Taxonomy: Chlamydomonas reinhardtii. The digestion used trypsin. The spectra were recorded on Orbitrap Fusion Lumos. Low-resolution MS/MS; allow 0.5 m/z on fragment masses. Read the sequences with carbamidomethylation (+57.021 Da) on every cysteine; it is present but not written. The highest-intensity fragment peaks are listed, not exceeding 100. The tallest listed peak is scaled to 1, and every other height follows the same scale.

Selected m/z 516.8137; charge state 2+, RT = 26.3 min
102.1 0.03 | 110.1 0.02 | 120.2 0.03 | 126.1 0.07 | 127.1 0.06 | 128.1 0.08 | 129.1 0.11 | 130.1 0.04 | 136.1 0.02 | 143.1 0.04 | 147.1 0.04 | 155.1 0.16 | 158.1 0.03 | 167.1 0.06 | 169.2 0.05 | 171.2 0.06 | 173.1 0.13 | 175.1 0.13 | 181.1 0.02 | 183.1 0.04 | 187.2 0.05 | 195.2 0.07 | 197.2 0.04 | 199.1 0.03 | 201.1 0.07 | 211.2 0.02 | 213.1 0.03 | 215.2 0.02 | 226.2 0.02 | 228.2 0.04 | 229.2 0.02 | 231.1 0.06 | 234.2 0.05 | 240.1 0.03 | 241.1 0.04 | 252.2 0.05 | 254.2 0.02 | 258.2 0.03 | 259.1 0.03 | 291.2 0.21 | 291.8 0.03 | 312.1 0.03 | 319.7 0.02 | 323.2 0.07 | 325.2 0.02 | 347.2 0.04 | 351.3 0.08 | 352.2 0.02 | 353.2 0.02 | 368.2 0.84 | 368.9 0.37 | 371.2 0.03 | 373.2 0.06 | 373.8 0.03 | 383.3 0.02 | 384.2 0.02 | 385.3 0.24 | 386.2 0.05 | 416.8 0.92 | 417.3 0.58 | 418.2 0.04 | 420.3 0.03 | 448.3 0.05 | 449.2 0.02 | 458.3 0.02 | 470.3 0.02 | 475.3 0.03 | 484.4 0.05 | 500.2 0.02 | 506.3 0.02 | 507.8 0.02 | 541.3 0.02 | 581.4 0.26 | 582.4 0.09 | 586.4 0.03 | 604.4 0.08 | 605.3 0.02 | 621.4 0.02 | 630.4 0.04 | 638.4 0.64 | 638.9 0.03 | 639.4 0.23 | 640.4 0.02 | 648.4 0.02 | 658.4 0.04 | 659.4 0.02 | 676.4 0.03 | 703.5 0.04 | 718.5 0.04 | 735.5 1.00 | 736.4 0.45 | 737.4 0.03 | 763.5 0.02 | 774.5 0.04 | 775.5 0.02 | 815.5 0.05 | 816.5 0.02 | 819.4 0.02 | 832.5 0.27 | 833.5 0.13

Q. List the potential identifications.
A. VTPPGPVPLR (very strong, 99%)

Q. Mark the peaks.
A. 158.1: y1-17, 173.1: a2, 175.1: y1, 183.1: b2-18, 201.1: b2, 291.2: y5(2+), 368.2: y7(2+) or y3-17, 385.3: y3, 386.2: y3+i, 416.8: y8(2+), 484.4: y4, 581.4: y5, 582.4: y5+i, 621.4: y6-17, 630.4: b7-18, 638.4: y6, 648.4: b7, 718.5: y7-17, 735.5: y7, 736.4: y7+i, 815.5: y8-17, 816.5: y8-17+i, 832.5: y8, 833.5: y8+i

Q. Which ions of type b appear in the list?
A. b2 and b7.